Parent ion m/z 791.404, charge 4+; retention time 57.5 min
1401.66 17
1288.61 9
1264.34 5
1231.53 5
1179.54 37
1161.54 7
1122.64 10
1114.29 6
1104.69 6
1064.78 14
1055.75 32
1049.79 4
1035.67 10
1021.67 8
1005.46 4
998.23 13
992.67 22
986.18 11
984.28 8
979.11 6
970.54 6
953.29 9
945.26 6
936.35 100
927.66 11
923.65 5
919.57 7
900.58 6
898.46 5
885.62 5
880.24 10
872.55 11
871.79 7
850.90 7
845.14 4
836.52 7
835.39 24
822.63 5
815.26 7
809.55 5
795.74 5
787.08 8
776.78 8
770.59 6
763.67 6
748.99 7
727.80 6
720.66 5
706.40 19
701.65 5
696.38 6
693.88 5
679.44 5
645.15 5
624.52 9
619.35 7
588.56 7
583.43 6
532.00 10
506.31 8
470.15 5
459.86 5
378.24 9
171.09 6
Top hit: AVEEKAC[+57.0215]NC[+57.0215]LLLKVNQIGSVTESLQAC[+57.0215]K, secure, 99%
Chemical formula: C132H228N38O45S3
Monoisotopic mass: 3161.5883 Da
Bonds covered: 15 of 27
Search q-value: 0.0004
Protein: phosphopyruvate hydratase (LOC110073260, A0A6J0SSP7)
Residues: 370-397
Species: Pogona vitticeps
Precursor neutral mass: 3161.587 Da
What each peak is: b2 at 171.09 | y3 at 378.24 | y4 at 506.31 | b9++ at 532.00 | y5 at 619.35 | b16+++ at 624.52 | y6 at 706.40 | b21+++ at 776.78 | prec-H2O++++ at 787.08 | y7 at 835.39 | y7 isotope at 836.52 | y8 or b16++ at 936.35 | b26+++ at 953.29 | b17++ at 992.67 | y26+++ at 998.23 | y9 at 1035.67 | b19-H2O++ at 1055.75 | b19++ at 1064.78 | b20++ at 1114.29 | y10 at 1122.64 | y11-H2O at 1161.54 | y11 at 1179.54 | b11 at 1288.61 | b12 at 1401.66

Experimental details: The sample was prepared from Pogona vitticeps. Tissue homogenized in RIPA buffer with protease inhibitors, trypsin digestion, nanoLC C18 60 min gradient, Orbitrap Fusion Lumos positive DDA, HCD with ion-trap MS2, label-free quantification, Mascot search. Digestion enzyme: trypsin. MS used: Orbitrap Fusion Lumos. Fragment masses are of low resolution, good to about 0.5 m/z.